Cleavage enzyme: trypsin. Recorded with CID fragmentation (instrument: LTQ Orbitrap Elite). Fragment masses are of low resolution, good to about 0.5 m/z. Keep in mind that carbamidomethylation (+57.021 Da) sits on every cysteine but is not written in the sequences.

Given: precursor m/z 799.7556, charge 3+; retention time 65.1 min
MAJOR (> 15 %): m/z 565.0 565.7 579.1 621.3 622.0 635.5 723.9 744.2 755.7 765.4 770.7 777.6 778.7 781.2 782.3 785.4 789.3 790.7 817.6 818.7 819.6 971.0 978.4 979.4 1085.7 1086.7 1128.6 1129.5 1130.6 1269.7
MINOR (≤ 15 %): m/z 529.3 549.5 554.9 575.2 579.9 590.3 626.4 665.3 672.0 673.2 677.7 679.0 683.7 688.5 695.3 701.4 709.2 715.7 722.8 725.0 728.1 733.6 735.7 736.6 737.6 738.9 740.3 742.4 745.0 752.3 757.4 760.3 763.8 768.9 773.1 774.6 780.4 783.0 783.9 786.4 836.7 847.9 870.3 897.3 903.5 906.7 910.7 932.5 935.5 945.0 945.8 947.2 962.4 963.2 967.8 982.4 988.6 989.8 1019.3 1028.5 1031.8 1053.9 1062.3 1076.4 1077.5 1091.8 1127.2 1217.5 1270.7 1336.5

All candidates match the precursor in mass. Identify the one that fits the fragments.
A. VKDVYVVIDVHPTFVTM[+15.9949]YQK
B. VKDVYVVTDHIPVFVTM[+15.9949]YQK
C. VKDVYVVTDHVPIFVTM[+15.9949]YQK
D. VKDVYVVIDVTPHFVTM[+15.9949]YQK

Answer: B, VKDVYVVTDHIPVFVTM[+15.9949]YQK. Matched b and y ions stand at 14 for A, 19 for B, 13 for C and 15 for D.

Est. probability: 0.99
Peak assignments:
  785.4 y6
  932.5 y7 +F
  1128.6 y9 +PV
  565.0 y9²⁺
  621.3 y10²⁺ +I
  897.3 y15²⁺
  978.4 y16²⁺ +Y
  1085.7 y18²⁺ +DV
  579.1 b10²⁺
  1269.7 b11 +I
  635.5 b11²⁺
  733.6 b13²⁺ +PV
  1062.3 b18²⁺
  1129.5 y9 M+1
  1270.7 b11 M+1